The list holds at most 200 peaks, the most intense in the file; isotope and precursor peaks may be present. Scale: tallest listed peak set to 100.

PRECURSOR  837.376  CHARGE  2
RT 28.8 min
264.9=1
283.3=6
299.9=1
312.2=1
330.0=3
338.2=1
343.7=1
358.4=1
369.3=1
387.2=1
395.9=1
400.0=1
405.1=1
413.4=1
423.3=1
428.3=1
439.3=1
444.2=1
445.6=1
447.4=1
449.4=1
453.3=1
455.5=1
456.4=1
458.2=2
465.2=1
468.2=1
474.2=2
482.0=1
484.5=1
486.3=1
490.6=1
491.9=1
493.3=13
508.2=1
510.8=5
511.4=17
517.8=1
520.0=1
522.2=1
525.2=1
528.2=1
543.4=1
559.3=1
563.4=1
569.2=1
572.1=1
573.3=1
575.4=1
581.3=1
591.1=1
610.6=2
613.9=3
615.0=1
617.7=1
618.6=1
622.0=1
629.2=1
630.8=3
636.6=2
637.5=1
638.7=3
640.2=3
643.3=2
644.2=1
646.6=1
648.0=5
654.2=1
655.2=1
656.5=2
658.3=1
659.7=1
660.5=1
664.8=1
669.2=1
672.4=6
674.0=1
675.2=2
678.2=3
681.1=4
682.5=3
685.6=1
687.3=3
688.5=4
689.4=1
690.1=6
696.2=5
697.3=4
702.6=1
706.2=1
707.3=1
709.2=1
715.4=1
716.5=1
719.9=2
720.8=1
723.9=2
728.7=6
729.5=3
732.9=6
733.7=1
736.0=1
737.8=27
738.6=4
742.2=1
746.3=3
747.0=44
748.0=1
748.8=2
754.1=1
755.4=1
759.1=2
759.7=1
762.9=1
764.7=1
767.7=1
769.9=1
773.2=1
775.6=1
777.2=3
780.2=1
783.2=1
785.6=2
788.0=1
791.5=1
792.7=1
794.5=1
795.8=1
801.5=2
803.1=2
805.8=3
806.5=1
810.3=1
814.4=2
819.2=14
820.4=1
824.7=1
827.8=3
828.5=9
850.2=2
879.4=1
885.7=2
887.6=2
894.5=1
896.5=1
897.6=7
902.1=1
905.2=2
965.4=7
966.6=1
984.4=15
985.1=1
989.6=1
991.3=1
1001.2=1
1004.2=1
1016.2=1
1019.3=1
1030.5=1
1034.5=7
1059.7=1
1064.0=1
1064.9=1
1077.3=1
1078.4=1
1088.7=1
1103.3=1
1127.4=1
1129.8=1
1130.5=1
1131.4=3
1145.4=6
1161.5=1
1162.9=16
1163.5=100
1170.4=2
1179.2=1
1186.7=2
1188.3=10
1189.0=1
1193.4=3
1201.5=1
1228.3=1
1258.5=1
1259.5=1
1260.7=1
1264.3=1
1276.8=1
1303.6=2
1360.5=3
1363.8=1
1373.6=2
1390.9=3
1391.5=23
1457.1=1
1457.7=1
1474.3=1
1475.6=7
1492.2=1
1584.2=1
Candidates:
#1 VVDGDGFSKEEPMTY: 0.99
Mods: none | Bonds covered: 10 of 14 | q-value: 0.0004 | Measured neutral mass: 1672.737 Da | Cleavage: one end was not made by the enzyme
Annotation: 283.3 (y(2)); 511.4 (y(4)); 640.2 (y(5)); 984.4 (y(8)); 1131.4 (y(9)); 1188.3 (y(10)); 1303.6 (y(11)); 1360.5 (y(12)); 690.1 (b(7)); 777.2 (b(8)); 1034.5 (b(10)); 1163.5 (b(11)); 1391.5 (b(13)); 747.0 (b(14)++); 672.4 (b(7)-H2O); 1145.4 (b(11)-H2O); 1373.6 (b(13)-H2O); 828.5 (precursor-H2O++)

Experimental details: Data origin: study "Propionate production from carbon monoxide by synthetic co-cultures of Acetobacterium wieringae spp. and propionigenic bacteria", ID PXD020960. Species in the dataset: Acetobacterium wieringae and Anaerotignum neopropionicum DSM 3847. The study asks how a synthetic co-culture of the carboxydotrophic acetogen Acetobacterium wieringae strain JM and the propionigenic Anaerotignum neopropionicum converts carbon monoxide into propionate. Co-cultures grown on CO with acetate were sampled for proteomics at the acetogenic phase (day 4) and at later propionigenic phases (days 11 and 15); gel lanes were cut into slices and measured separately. Sample details: strain: Acetobacterium wieringae strain JM + Anaerotignum neopropionicum DSM 3847; material: cell pellet; treatment: carbon monoxide with 20 mM acetate; medium: basal medium with 1 mM formate, 0.1 g/L yeast extract, 20 mM acetate, CO/N2/CO2 (50:30:20) headspace; time: day 15; extract: SDS lysate, in-gel trypsin digest; fraction: gel slice 3. Proteolysis: trypsin. MS/MS on LTQ Orbitrap, fragmentation by CID. The fragment scans are low resolution (about ±0.5 m/z).